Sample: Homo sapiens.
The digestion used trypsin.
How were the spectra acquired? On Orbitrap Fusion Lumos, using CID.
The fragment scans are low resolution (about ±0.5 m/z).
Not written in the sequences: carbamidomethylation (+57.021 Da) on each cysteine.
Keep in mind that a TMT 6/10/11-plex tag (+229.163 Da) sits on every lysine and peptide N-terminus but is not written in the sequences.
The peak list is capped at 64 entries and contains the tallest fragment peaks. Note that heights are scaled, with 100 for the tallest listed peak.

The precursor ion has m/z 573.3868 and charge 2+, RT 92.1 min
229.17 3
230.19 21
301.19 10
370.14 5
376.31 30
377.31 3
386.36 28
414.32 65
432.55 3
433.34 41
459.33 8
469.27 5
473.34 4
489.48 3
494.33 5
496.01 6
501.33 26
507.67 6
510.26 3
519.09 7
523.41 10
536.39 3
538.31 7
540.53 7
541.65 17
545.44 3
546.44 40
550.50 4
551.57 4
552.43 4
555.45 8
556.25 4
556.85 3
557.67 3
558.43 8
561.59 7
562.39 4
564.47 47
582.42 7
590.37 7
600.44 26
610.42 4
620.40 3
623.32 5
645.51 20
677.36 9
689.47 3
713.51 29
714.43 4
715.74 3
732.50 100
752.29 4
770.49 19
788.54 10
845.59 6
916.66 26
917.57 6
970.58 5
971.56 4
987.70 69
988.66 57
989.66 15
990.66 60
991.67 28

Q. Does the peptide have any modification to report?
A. None to report.

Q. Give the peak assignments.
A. y1 +K = 376.31; y2 +G = 433.34; y3 +L = 546.44; y4 +V = 645.51; y5 +S = 732.50; y6 +L = 845.59; b1 +A = 301.19; b2 +L = 414.32; b3 +S = 501.33; b4 +V = 600.44; b5 +L = 713.51; b6 +G = 770.49; b4-H2O = 582.42; a2 = 386.36; a3 = 473.34; precursor-H2O²⁺ = 564.47; y1 13C = 377.31

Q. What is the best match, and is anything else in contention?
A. ALSVLGK
Confidence: 0.99
Not ruled out: none